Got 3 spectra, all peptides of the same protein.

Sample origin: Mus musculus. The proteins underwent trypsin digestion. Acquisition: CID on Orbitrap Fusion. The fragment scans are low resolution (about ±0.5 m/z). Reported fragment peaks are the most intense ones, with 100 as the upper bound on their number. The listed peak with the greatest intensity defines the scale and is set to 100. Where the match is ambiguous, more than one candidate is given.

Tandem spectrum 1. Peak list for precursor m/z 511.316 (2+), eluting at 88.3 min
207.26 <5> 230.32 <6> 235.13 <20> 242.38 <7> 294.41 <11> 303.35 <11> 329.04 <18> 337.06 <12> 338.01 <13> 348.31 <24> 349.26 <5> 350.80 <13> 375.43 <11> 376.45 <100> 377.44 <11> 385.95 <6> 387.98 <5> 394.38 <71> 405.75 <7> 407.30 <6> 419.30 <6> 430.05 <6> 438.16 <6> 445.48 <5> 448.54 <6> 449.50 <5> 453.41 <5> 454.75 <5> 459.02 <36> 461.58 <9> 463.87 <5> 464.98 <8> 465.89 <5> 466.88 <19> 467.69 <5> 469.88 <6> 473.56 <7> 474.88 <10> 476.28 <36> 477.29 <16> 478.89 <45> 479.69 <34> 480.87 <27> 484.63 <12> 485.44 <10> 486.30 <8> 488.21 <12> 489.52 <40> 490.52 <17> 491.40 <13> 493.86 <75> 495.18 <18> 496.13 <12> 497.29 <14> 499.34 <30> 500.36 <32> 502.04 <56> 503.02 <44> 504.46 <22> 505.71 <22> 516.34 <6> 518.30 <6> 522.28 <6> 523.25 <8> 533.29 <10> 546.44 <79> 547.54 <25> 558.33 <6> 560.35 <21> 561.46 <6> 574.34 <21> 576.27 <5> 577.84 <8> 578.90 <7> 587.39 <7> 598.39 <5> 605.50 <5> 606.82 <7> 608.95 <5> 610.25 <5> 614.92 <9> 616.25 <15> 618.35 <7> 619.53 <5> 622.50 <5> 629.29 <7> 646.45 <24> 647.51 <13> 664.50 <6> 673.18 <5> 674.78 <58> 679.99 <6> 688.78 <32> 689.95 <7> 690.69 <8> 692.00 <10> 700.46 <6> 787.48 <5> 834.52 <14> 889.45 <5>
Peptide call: YAIQGLK[TMT6plex]
Confidence: firm
Peak annotations: {"376.45": "y1", "489.52": "y2", "546.44": "y3", "674.78": "y4", "338.01": "y4^2+", "394.38": "y5^2+", "235.13": "b2", "348.31": "b3", "476.28": "b4", "533.29": "b5", "646.45": "b6", "516.34": "b5-NH3", "207.26": "a2", "502.04": "precursor-H2O^2+", "377.44": "y1 iso1", "477.29": "b4 iso1", "490.52": "y2 iso1", "547.54": "y3 iso1", "647.51": "b6 iso1"}

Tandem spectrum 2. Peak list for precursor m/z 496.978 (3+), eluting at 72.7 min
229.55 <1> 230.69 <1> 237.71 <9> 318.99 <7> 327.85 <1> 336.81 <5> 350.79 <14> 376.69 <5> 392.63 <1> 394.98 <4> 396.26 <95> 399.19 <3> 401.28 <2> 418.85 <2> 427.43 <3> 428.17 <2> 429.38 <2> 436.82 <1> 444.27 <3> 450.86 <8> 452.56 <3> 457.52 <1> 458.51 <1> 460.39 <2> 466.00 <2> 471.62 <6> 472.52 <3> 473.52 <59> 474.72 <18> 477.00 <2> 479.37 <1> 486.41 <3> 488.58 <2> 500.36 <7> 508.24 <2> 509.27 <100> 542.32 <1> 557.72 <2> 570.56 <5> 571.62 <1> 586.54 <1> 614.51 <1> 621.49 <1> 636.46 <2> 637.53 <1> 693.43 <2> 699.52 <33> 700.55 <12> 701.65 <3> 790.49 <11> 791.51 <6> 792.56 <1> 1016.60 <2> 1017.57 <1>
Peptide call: LK[TMT6plex]VEPGYPK[TMT6plex]
Confidence: firm
Peak annotations: {"473.52": "y2", "636.46": "y3", "318.99": "y3^2+", "790.49": "y5", "471.62": "b2", "570.56": "b3", "699.52": "b4", "399.19": "b5^2+", "427.43": "b6^2+", "1016.60": "b7", "509.27": "b7^2+", "571.62": "b3 iso1", "637.53": "y3 iso1", "700.55": "b4 iso1", "791.51": "y5 iso1", "1017.57": "b7 iso1"}

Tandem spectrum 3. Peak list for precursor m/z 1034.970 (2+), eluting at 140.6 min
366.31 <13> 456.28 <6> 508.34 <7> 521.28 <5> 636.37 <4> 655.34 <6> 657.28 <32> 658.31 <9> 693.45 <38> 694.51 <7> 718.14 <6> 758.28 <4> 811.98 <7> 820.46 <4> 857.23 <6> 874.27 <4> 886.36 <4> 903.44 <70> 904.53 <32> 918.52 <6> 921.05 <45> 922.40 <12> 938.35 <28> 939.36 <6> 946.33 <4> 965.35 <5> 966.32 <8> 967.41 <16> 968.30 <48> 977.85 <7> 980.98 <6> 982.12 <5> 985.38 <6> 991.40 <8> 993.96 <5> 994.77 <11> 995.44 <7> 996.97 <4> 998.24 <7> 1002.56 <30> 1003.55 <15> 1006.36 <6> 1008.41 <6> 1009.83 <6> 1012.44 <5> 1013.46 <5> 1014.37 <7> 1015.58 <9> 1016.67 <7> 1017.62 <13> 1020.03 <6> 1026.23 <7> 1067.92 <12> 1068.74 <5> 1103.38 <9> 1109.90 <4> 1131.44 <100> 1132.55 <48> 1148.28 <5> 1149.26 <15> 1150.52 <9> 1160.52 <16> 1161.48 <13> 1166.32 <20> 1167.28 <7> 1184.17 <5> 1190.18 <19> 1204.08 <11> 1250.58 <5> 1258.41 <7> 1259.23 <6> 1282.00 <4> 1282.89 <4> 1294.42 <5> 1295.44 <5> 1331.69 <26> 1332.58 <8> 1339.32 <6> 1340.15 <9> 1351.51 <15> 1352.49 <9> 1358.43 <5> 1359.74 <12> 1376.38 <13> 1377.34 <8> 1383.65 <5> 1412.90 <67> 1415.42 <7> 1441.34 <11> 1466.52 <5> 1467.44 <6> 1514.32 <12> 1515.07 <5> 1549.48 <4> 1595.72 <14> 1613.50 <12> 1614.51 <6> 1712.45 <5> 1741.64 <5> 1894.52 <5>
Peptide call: NNQVM[Oxidation]DGYPMPIGQFWR
Confidence: firm
Peak annotations: {"508.34": "y3", "636.37": "y4", "693.45": "y5", "903.44": "y7", "1131.44": "y9", "1294.42": "y10", "1351.51": "y11", "1466.52": "y12", "1613.50": "y13", "921.05": "y15^2+", "977.85": "y16^2+", "456.28": "b4", "718.14": "b6", "938.35": "b8", "1166.32": "b10", "1376.38": "b12", "1894.52": "b16", "886.36": "y7-NH3", "1595.72": "y13-H2O", "758.28": "b7-NH3", "1148.28": "b10-H2O", "1149.26": "b10-NH3", "1358.43": "b12-H2O", "1415.42": "b13-H2O", "694.51": "y5 iso1", "904.53": "y7 iso1", "939.36": "b8 iso1", "1132.55": "y9 iso1", "1167.28": "b10 iso1", "1352.49": "y11 iso1", "1377.34": "b12 iso1", "1614.51": "y13 iso1"}

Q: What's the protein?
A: Matrix metalloproteinase-14 (Mmp14, P53690).

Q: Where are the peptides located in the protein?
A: YAIQGLK (112-118), NNQVMDGYPMPIGQFWR (346-362), LKVEPGYPK (491-499).

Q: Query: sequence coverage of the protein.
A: 33 of 582 amino acid residues (6%).